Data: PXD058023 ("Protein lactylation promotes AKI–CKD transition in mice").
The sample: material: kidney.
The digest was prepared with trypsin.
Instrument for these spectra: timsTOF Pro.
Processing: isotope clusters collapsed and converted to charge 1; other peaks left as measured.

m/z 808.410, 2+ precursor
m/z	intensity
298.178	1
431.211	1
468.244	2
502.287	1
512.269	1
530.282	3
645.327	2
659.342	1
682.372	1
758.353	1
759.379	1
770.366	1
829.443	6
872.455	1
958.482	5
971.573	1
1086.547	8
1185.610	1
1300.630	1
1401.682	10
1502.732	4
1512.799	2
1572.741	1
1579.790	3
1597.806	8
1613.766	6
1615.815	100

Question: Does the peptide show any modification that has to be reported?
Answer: Yes, it has hydroxyisobutyrylation on K9.

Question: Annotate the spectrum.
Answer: y4 468.244, y5 682.372, y6 829.443, y7 958.482, y8 1086.547, y9 1185.610, y10 1300.630, y11 1401.682, y12 1502.732, b4 431.211, b5 530.282, b3-H2O 298.178, b5-H2O 512.269, a5 502.287, parent 1615.815

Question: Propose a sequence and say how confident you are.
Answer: LTTDVQEFK[hydroxyisobutyryl]SSFK
Conf.: high, 90%
Runners-up: none close

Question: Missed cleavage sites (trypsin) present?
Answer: No.